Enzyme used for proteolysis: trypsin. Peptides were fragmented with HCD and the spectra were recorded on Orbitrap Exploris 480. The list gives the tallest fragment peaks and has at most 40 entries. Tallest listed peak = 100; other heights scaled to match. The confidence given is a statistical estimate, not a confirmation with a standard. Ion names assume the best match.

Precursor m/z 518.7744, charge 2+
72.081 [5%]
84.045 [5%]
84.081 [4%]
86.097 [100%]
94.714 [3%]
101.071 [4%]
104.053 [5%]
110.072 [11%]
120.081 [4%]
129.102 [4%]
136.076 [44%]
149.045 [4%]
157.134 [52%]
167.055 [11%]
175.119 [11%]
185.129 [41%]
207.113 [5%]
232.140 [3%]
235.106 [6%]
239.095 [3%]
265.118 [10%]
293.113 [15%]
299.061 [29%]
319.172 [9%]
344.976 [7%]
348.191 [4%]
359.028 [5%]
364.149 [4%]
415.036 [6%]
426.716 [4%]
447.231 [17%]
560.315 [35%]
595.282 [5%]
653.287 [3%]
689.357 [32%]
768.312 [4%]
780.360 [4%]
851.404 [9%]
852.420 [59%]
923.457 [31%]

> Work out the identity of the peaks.
84.05 -> imm. E-H2O, 86.10 -> imm. L/I, 101.07 -> imm. Q, 136.08 -> imm. Y, 157.13 -> a2, 175.12 -> y1, 185.13 -> b2, 207.11 -> int AY-CO, 232.14 -> y2, 235.11 -> int AY, 265.12 -> int YE-CO, 293.11 -> int YE, 319.17 -> y3, 348.19 -> b3, 364.15 -> int AYE, 426.72 -> y7(2+), 447.23 -> y4, 560.32 -> y5, 689.36 -> y6, 852.42 -> y7, 923.46 -> y8

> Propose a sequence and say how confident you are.
IAYELQSGR (high, 99%)

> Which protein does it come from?
Cold-shock DNA-binding protein family (Pden_0954, A1B0M1), residues 48 to 56.